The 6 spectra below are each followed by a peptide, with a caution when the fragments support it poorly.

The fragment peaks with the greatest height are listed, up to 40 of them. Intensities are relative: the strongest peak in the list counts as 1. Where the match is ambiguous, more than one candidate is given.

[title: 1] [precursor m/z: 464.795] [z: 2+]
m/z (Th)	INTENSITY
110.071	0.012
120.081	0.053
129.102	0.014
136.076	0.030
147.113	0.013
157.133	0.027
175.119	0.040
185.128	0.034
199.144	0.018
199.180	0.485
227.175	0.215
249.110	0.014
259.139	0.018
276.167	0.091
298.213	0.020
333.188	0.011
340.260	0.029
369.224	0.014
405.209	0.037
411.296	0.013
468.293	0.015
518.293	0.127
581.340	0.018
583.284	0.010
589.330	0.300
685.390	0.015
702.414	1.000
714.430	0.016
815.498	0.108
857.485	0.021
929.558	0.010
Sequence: IILALETR (confidence 99%)
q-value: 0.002; Neutral mass: 927.575 Da; Order not shown by the fragments: none
Marked peaks: int. LA-CO = 157.133, y1 = 175.119, int. LA = 185.128, a2 = 199.180, b2 = 227.175, y2-NH3 = 259.139, y2 = 276.167, int. ILA = 298.213, b3 = 340.260, y3 = 405.209, b4 = 411.296, y4 = 518.293, y5 = 589.330, y6-NH3 = 685.390, y6 = 702.414, y7 = 815.498

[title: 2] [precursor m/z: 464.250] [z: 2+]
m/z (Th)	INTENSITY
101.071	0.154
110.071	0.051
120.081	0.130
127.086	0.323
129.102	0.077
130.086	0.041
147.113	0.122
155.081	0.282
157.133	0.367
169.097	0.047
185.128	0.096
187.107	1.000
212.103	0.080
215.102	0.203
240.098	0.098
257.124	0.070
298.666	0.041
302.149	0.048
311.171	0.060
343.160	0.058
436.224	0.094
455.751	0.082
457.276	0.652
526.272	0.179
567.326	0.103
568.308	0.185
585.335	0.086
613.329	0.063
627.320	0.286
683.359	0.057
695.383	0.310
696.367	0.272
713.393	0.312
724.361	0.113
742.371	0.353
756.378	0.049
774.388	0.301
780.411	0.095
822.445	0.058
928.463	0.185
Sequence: DVQQPNVK (confidence 85%)
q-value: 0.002; Neutral mass: 926.485 Da; Order not shown by the fragments: D1-V2, P5-V7
Marked peaks: imm. Q = 101.071, y1-H2O = 129.102, y1-NH3 = 130.086, y1 = 147.113, a2 = 187.107, int. PN = 212.103, b2 = 215.102, int. QQ = 257.124, int. PNV = 311.171, b3 = 343.160, y4 = 457.276, y5-NH3 = 568.308, y5 = 585.335, y6-NH3 = 696.367, y6 = 713.393

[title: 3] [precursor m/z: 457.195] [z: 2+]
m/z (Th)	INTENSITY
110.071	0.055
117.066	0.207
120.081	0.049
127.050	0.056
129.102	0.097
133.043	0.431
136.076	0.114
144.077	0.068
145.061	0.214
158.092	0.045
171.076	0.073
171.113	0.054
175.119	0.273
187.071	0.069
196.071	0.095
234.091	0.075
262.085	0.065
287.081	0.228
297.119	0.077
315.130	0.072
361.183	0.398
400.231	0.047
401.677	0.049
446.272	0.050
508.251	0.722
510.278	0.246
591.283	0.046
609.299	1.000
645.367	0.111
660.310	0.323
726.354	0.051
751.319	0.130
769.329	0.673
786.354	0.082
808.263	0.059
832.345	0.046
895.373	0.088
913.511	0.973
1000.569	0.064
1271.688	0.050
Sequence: GSC[Carbamidomethyl]TFGER (confidence 95%)
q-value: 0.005; Neutral mass: 912.375 Da; Order not shown by the fragments: G1-S2, G6-E7
Marked peaks: a2 = 117.066, imm. F = 120.081, b2-H2O = 127.050, imm. C(cam) = 133.043, b2 = 145.061, y1-NH3 = 158.092, y1 = 175.119, int. GE = 187.071, int. C[Carbamidomethyl]T-CO = 234.091, int. C[Carbamidomethyl]T = 262.085, b3-H2O = 287.081, y3 = 361.183, y4 = 508.251, y5-H2O = 591.283, y5 = 609.299, y6-H2O = 751.319, y6 = 769.329

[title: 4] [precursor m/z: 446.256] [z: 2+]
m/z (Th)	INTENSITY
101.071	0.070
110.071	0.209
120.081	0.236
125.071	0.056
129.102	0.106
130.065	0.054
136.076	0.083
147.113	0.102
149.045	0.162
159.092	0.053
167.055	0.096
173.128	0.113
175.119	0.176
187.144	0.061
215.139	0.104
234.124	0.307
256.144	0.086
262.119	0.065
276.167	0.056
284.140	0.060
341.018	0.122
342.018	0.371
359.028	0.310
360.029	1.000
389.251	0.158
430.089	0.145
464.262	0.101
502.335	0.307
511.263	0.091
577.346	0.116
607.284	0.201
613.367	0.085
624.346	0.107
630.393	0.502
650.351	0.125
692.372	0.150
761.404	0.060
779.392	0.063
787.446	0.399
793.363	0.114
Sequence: NFQILTR (confidence 90%)
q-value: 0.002; Neutral mass: 890.497 Da; Order not shown by the fragments: N1-F2
Marked peaks: imm. Q = 101.071, imm. F = 120.081, y1 = 175.119, a2 = 234.124, b2 = 262.119, y2 = 276.167, y3 = 389.251, y4 = 502.335, y5-NH3 = 613.367, y5 = 630.393

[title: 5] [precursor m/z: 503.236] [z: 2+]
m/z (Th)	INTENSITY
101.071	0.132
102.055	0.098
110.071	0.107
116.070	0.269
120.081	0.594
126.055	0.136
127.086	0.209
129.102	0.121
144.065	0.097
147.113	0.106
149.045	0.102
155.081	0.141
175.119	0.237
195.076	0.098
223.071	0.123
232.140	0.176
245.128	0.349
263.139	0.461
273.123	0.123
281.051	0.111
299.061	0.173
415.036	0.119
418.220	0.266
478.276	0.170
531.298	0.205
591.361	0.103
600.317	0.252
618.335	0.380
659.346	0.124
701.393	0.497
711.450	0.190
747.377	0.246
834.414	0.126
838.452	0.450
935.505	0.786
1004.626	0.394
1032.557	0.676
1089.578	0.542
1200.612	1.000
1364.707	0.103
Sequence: not identified
Neutral mass: 1004.457 Da

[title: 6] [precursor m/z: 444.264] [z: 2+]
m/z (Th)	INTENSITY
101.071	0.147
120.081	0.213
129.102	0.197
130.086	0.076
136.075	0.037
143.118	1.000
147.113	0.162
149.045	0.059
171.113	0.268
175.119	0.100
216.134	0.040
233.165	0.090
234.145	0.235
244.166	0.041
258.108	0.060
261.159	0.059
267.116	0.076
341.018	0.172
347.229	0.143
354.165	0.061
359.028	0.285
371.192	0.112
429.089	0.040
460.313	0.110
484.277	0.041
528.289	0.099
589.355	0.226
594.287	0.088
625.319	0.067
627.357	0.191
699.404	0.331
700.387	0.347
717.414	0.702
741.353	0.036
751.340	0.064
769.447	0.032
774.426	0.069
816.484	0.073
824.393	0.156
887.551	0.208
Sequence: AVQELLSK (confidence 99%)
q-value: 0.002; Neutral mass: 886.513 Da; Order not shown by the fragments: none
Marked peaks: imm. Q = 101.071, y1-H2O = 129.102, y1-NH3 = 130.086, a2 = 143.118, y1 = 147.113, b2 = 171.113, y2-H2O = 216.134, y2 = 234.145, int. QE = 258.108, y3 = 347.229, int. QEL = 371.192, y4 = 460.313, int. QELL = 484.277, y5 = 589.355, y6-H2O = 699.404, y6-NH3 = 700.387, y6 = 717.414, y7 = 816.484

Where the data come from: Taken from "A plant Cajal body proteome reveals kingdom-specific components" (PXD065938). Source species: Nicotiana benthamiana. Proteolysis was carried out with trypsin. Peaks come from MaxQuant's processed lists, in which most multiply charged fragments are given as 1+.